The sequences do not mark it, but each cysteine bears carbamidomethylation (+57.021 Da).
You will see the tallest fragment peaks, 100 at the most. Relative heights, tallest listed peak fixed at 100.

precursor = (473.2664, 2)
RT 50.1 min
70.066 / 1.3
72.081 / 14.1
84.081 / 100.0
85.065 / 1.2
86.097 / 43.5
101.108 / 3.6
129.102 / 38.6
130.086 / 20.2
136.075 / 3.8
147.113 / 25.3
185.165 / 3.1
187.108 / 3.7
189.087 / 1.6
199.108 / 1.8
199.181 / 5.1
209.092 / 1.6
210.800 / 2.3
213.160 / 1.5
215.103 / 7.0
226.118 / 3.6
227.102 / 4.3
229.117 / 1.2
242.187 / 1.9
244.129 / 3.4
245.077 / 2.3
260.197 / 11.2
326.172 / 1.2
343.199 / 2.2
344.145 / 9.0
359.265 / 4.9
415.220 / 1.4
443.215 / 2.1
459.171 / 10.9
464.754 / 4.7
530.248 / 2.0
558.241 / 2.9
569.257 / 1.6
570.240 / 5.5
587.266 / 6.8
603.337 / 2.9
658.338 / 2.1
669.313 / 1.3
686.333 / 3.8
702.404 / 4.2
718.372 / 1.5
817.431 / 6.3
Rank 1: KDVEDVLK
Posterior probability: 0.99
Mods: none | Monoisotopic mass: 944.5179 Da | Precursor mass error: +0.4 ppm | Cleavages seen: 6 of 7 | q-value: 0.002 | Residues the ladder does not order: E4-D5
Explained peaks:
72.08 immonium V
84.08 immonium K-NH3
86.10 immonium L/I
101.11 a_1
129.10 y_1-H2O
130.09 y_1-NH3
147.11 y_1
185.17 internal VL-CO
187.11 internal DV-CO
213.16 internal VL
215.10 internal DV
226.12 b_2-H2O
227.10 b_2-NH3
229.12 internal VE
242.19 y_2-H2O
244.13 b_2
245.08 internal ED
260.20 y_2
326.17 b_3-NH3
343.20 b_3
344.15 internal DVE
359.27 y_3
443.22 internal VEDV
459.17 internal DVED
464.75 precursor-NH3²⁺
569.26 b_5-H2O
570.24 b_5-NH3
587.27 b_5
603.34 y_5
658.34 a_6
669.31 b_6-NH3
686.33 b_6
702.40 y_6
817.43 y_7

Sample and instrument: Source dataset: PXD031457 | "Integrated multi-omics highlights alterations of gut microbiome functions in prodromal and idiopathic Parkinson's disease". Digestion of the proteins employed trypsin. Analysis was carried out on Q Exactive HF.